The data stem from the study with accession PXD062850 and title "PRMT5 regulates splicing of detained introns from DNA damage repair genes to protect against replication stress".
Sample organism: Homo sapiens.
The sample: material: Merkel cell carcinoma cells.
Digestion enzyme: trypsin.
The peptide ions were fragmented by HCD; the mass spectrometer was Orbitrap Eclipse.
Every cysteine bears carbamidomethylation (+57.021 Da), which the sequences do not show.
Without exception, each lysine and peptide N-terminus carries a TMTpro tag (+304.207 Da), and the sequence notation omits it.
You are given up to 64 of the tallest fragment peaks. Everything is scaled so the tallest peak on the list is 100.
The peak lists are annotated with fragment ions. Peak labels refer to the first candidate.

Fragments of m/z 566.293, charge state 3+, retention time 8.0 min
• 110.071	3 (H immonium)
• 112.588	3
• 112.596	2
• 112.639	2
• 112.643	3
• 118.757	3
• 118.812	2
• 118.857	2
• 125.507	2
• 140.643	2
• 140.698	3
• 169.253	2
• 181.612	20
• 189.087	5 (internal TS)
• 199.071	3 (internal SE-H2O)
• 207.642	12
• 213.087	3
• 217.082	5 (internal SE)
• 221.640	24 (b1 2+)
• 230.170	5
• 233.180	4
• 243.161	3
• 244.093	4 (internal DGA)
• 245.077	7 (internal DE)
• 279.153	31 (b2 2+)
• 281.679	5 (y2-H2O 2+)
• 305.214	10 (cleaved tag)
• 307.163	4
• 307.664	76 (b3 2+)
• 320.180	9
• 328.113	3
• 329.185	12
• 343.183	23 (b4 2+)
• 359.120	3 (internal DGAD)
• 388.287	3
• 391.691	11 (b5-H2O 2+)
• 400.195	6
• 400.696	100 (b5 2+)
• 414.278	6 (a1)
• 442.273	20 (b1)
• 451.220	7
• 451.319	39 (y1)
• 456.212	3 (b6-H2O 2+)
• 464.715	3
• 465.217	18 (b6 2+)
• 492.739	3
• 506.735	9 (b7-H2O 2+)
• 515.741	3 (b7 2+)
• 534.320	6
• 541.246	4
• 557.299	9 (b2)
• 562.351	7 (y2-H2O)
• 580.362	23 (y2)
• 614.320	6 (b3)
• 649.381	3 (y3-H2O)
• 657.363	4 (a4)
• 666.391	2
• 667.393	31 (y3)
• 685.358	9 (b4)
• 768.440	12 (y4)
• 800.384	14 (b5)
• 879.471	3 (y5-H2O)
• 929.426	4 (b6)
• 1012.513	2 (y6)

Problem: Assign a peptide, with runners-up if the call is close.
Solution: HDGADETSEK (confidence 0.99)

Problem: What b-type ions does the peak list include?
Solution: b1, b2, b3, b4, b5, b6 and b7.

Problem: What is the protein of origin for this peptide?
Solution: Isoform 2 of Protein SET (SET, Q01105-2), residues 17 to 26.

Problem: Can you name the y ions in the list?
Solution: y1, y2, y3, y4 and y6.

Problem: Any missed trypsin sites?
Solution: No missed sites.